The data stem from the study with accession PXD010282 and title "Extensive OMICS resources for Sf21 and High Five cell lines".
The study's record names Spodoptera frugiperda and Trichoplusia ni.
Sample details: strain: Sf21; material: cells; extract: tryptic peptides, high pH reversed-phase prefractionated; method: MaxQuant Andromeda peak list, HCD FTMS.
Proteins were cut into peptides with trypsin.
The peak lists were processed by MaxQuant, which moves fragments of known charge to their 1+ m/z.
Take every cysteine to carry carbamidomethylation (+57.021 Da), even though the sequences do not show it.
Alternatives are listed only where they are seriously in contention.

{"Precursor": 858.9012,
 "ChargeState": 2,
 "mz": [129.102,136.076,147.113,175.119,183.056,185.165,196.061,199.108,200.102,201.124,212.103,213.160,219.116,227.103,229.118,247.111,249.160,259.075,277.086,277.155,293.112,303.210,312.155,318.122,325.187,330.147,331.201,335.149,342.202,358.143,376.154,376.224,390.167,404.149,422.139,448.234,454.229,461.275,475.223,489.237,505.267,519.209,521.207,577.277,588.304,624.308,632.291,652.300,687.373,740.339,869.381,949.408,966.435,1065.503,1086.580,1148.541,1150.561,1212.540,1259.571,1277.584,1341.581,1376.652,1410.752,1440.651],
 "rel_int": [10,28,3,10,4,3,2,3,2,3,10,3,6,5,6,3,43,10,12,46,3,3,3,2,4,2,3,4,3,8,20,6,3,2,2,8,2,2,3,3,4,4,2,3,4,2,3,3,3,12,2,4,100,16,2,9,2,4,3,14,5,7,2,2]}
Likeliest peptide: YLVEM(ox)VPEYELCR
Conf.: 99%
Mods: oxidation on M5
Matched intensity: 87%
Cleavages seen: 11 of 12
Interpreted peaks: 136.076 -> imm Y, 175.119 -> y1, 185.165 -> internal LV-CO, 199.108 -> internal PE-CO, 201.124 -> internal VE-CO, 213.160 -> internal LV, 219.116 -> internal M(ox)V-CO, 227.103 -> internal PE, 229.118 -> internal VE, 247.111 -> internal M(ox)V, 249.160 -> a2, 259.075 -> internal EM(ox)-H2O, 277.086 -> internal EM(ox), 277.155 -> b2, 293.112 -> internal EY, 318.122 -> y2-NH3, 335.149 -> y2, 342.202 -> internal LVE, 358.143 -> internal VEM(ox)-H2O, 376.154 -> internal VEM(ox), 376.224 -> b3, 390.167 -> internal PEY, 448.234 -> y3, 475.223 -> internal VEM(ox)V, 489.237 -> internal LVEM(ox), 505.267 -> b4, 519.209 -> internal PEYE, 577.277 -> y4, 588.304 -> b5-CH4SO, 624.308 -> a5, 632.291 -> internal PEYEL, 652.300 -> b5, 687.373 -> b6-CH4SO, 740.339 -> y5, 869.381 -> y6, 949.408 -> y7-NH3, 966.435 -> y7, 1065.503 -> y8, 1148.541 -> y9-CH4SO, 1212.540 -> y9, 1277.584 -> y10-CH4SO, 1341.581 -> y10, 1376.652 -> y11-CH4SO, 1440.651 -> y11